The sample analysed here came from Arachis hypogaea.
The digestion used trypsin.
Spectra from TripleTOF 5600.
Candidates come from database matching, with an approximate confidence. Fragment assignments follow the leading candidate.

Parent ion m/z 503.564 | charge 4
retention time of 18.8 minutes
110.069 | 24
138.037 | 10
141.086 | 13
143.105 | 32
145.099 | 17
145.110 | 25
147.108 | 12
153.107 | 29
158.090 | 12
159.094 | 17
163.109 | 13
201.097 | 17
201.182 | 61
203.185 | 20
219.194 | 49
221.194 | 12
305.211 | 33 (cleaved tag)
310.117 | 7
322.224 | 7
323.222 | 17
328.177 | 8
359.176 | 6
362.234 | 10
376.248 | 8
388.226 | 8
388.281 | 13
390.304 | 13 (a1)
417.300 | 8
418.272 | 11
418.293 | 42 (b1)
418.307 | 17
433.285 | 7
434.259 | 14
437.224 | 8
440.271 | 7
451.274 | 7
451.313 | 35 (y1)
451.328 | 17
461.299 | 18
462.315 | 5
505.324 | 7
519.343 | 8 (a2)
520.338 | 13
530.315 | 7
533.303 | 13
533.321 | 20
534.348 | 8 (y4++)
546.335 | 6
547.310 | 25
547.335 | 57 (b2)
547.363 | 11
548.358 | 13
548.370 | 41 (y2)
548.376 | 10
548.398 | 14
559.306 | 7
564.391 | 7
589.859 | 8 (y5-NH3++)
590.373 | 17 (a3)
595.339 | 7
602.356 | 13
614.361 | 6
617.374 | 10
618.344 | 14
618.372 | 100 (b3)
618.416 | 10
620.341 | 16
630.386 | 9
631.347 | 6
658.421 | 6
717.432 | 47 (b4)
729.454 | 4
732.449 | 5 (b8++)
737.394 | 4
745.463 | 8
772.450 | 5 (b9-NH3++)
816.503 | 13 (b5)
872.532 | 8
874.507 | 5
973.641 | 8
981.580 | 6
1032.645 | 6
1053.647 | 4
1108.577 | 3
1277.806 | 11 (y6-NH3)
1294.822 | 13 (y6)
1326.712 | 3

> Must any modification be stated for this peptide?
Yes. On the peptide: an iTRAQ 8-plex tag on the N-terminus, an iTRAQ 8-plex tag on K8 and an iTRAQ 8-plex tag on K10.

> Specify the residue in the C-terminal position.
Lysine, K.

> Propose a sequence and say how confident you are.
(+304.21)-IEAVVQSK(+304.21)PK(+304.21) (prob. 0.99)